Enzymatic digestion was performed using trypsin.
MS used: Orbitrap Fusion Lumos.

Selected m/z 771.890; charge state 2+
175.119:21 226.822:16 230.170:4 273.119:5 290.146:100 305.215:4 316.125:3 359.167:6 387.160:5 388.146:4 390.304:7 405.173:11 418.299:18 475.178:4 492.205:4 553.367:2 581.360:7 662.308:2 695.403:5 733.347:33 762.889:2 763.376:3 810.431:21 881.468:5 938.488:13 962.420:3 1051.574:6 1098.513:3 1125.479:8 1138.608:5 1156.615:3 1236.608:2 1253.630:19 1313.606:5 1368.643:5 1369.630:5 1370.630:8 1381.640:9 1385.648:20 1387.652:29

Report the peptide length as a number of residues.
Number of residues: 11.

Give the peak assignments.
- 290.146: y2
- 733.347: y7
- 810.431: b4
- 175.119: y1
- 1253.630: b9
- 418.299: b1
- 938.488: b6
- 405.173: y3
- 1125.479: y10
- 581.360: b2
- 390.304: a1
- 1051.574: b7
- 1138.608: b8
- 881.468: b5
- 387.160: y3-H2O
- 695.403: b3
- 273.119: y2-NH3
- 475.178: y4-NH3
- 492.205: y4
- 305.215: cleaved tag
- 388.146: y3-NH3
- 763.376: precursor-NH3 2+
- 962.420: y9
- 553.367: a2
- 762.889: precursor-H2O 2+
- 662.308: y6
- 1236.608: b9-NH3

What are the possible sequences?
(+304.21)-LYNDAGISN(+0.98)DR [99%]

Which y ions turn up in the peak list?
y1, y2, y3, y4, y6, y7, y9 and y10.

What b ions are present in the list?
b1, b2, b3, b4, b5, b6, b7, b8 and b9.

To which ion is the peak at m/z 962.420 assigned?
The peak at m/z 962.420 is the ion y9, which here means the last 9 residues (NDAGISNDR), charge 1+.